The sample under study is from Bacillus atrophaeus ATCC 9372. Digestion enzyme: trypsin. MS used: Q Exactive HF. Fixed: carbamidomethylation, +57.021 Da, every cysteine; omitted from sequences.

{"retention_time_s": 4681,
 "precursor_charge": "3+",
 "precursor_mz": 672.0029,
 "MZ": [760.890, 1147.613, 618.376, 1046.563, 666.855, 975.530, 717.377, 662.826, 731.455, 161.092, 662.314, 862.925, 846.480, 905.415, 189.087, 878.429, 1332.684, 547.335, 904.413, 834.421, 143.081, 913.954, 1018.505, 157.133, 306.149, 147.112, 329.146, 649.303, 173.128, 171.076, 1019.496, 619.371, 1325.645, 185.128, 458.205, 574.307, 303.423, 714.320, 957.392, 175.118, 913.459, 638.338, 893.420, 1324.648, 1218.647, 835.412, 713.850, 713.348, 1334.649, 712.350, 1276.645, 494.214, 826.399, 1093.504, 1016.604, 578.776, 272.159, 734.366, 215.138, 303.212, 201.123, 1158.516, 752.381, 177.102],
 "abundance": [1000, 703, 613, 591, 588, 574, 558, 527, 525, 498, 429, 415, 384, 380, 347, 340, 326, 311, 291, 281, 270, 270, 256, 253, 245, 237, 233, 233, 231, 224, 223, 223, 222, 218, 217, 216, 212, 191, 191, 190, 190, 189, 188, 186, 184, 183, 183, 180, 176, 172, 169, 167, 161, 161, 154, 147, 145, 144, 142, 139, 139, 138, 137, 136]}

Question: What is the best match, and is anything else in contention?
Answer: TSTGFSTGGATAEDIALMRK
Reliability: very strong

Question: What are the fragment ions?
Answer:
m/z 760.89: y15 2+
m/z 1147.61: y10
m/z 618.38: y5
m/z 1046.56: y9
m/z 666.86: y13 2+
m/z 975.53: y8
m/z 717.38: y14 2+
m/z 731.46: y6
m/z 161.09: a2
m/z 862.93: y17 2+
m/z 846.48: y7
m/z 189.09: b2
m/z 1332.68: y13
m/z 547.34: y4
m/z 834.42: y16 2+
m/z 913.95: y18 2+ 13C
m/z 157.13: int. IA-CO
m/z 147.11: y1
m/z 329.15: b4-H2O
m/z 171.08: b2-H2O
m/z 185.13: int. IA
m/z 574.31: y10 2+
m/z 913.46: y18 2+
m/z 638.34: y12 2+
m/z 1218.65: y11
m/z 303.21: y2
m/z 752.38: y15-NH3 2+

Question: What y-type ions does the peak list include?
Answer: y1, y2, y4, y5, y6, y7, y8, y9, y10, y11, y12, y13, y14, y15, y16, y17 and y18.

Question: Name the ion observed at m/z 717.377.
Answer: For m/z 717.377, the assignment is y14 2+: the last 14 residues (TGGATAEDIALMRK), charge 2+.